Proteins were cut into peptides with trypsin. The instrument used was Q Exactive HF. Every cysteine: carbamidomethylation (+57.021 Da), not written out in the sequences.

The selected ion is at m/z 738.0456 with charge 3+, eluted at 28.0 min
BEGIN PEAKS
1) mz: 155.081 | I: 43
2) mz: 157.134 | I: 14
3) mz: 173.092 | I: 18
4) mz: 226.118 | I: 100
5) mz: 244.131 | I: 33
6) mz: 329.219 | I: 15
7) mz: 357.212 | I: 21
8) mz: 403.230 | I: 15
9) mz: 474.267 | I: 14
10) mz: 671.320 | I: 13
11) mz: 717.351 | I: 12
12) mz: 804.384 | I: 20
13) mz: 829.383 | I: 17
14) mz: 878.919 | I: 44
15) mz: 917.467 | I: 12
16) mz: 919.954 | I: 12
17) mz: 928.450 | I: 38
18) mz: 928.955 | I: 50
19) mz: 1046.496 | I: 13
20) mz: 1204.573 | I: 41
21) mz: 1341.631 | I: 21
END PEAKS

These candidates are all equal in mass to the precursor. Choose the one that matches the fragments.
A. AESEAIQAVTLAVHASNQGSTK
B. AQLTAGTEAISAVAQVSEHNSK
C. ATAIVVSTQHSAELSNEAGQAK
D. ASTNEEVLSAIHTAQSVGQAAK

Answer: C
Tally of matched b and y ions: 0 for A, 1 for B, 15 for C and 1 for D.

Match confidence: 0.99
Assignments:
- 155.081: b2-H2O
- 173.092: b2
- 226.118: b3-H2O
- 244.131: b3
- 329.219: a4
- 357.212: b4
- 403.230: y4
- 474.267: y5
- 671.320: y13++
- 717.351: y7
- 804.384: y8
- 829.383: y16++
- 878.919: y17++
- 917.467: y9
- 919.954: y18-NH3++
- 928.450: y18++
- 928.955: y18++ iso1
- 1046.496: y10
- 1204.573: y12
- 1341.631: y13